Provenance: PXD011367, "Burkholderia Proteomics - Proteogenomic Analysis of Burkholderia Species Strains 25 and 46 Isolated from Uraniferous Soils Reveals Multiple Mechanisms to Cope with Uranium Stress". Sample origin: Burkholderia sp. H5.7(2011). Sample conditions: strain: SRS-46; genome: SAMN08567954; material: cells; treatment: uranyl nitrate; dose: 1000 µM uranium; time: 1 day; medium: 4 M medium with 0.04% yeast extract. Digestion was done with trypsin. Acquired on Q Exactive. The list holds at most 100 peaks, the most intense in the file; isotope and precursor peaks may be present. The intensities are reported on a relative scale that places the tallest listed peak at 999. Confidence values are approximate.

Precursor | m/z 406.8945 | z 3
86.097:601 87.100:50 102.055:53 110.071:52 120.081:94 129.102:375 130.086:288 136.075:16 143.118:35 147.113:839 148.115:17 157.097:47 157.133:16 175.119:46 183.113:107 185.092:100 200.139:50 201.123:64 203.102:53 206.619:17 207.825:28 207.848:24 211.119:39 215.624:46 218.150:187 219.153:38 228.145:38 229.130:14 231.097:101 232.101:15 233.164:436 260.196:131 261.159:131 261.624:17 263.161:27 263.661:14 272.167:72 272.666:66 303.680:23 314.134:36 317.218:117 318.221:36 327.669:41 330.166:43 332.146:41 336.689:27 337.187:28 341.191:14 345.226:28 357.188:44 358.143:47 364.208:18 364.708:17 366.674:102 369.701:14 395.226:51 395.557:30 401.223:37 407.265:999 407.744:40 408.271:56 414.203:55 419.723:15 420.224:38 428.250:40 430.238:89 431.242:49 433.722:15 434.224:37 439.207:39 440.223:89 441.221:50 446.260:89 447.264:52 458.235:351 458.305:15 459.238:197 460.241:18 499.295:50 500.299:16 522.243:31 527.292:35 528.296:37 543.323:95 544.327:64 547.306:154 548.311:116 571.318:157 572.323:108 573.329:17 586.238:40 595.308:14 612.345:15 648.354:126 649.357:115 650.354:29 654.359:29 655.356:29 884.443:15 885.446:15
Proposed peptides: {"ARETLTTEVAK": "99%"}
Modified residues: none
Monoisotopic mass: 1217.6616 Da
Precursor mass error: +0.1 ppm
Order taken from the database: A1-R2
Peaks accounted for:
86.097,imm. L/I
87.100,imm. L/I iso1
102.055,imm. E
129.102,y1-H2O
130.086,y1-NH3
147.113,y1
148.115,y1 iso1
185.092,int TT-H2O
200.139,y2-H2O
201.123,y2-NH3
203.102,int TT
211.119,b2-NH3
218.150,y2
219.153,y2 iso1
228.145,b2
231.097,int ET
232.101,int ET iso1
314.134,int TTE-H2O
317.218,y3
318.221,y3 iso1
330.166,int TEV
332.146,int TTE
336.689,b6^2
357.188,b3
428.250,y4-H2O
430.238,a4
431.242,a4 iso1
440.223,b4-H2O
446.260,y4
447.264,y4 iso1
458.235,b4
459.238,b4 iso1
460.241,b4 iso2
543.323,a5
544.327,a5 iso1
547.306,y5
548.311,y5 iso1
571.318,b5
572.323,b5 iso1
573.329,b5 iso2
648.354,y6
654.359,b6-H2O
884.443,b8-H2O
885.446,b8-H2O iso1